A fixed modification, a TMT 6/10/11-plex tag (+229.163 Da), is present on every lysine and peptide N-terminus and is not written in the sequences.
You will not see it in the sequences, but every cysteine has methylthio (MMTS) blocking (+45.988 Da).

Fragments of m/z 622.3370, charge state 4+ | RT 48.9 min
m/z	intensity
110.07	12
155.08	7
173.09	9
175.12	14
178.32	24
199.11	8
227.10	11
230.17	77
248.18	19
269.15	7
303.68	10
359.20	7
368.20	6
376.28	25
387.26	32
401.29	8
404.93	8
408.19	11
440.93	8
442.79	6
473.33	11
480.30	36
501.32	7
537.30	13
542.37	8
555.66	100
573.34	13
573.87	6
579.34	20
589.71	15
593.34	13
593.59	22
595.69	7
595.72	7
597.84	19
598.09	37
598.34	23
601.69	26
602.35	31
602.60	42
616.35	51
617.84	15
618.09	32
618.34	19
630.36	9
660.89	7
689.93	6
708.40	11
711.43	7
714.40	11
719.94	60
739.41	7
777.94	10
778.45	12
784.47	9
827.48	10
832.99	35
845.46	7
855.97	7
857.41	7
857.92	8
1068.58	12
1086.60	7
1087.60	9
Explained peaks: 175.12 (y1 +R), 401.29 (y3 +II), 573.34 (y5 +GD), 1068.58 (y10), 777.94 (y12²⁺ +EK), 827.48 (y13²⁺ +V), 537.30 (b3-H3PO4), 269.15 (b3-H3PO4²⁺), 368.20 (b5-H3PO4²⁺), 408.19 (b5-H2O²⁺), 660.89 (b8-H3PO4²⁺), 597.84 (p-H3PO4⁴⁺), 617.84 (p-H2O⁴⁺), 110.07 (imm. H), 230.17 (whole tag), 598.09 (p-H3PO4⁴⁺ iso1), 598.34 (p-H3PO4⁴⁺ iso2), 618.09 (p-H2O⁴⁺ iso1), 618.34 (p-H2O⁴⁺ iso2), 778.45 (y12²⁺ iso1)
Call: THS[+79.9663]PTVEKPNNGLGDIIR
Chance of being right: 0.50
Competing matches: T[+79.9663]HSPTVEKPNNGLGDIIR, 0.40
Localization is not certain.
Protein match: Zinc finger FYVE domain-containing protein 16 (Zfyve16, Q80U44)

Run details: The sample derives from Mus musculus. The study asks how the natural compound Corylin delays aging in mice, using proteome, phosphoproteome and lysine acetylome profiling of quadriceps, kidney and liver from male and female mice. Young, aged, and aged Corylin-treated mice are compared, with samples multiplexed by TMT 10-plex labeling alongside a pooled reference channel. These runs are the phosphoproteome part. The sample: strain: C57BL/6J; material: quadriceps muscle; extract: TiO2 phosphopeptide enrichment (acetyl-lysine flow-through); sex: male; mixed groups: young, aged, aged + Corylin, pooled reference. The peptides result from digestion with trypsin. Mass spectrometer used: Orbitrap Fusion Lumos.